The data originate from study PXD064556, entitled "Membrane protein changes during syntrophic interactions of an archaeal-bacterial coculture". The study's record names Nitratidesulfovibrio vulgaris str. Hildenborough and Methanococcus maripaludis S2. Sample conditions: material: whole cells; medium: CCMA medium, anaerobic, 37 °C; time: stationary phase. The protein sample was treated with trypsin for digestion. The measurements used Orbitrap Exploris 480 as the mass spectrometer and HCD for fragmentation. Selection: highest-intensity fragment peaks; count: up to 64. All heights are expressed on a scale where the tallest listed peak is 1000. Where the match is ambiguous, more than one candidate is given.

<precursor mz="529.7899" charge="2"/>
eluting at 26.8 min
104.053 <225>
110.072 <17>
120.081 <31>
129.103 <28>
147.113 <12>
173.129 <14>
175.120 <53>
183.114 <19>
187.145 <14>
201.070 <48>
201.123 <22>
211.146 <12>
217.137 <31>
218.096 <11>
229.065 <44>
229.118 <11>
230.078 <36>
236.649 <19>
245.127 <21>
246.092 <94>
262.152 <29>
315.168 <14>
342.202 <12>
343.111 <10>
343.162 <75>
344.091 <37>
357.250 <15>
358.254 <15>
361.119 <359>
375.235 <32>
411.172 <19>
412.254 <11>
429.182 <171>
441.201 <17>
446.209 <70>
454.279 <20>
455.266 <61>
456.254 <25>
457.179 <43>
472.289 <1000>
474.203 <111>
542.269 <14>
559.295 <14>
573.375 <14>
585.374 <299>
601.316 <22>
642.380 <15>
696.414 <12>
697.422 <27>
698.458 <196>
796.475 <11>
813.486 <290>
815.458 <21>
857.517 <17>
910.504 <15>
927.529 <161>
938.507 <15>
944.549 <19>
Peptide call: MNDLIPISR
Certainty: firm
Close rivals: n/a
Modifications: none
Elemental formula: C45H79N13O14S
Calculated mass: 1057.5590 Da
Precursor error: +5.9 ppm
Intensity explained: 84%
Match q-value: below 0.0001
Protein: Phosphate import ATP-binding protein PstB (pstB, Q72D46)
Protein positions: 57-65
Protein's organism: Nitratidesulfovibrio vulgaris
Observed mass: 1057.565 Da
Assignments:
472.289,y4
361.119,b3
585.374,y5
813.486,y7
104.053,imm M
698.458,y6
927.529,y8
474.203,b4
246.092,b2
343.162,NDL internal
446.209,a4
455.266,y4-NH3
175.120,y1
229.065,b2-NH3
457.179,b4-NH3
344.091,b3-NH3
230.078,ND internal
375.235,y3
262.152,y2
201.123,IS internal
245.127,y2-NH3
454.279,y4-H2O
236.649,y4^2
183.114,IS-H2O internal
910.504,y8-NH3
173.129,IS-CO internal
211.146,IP internal
342.202,DLI internal
218.096,a2
229.118,DL internal
343.111,b3-H2O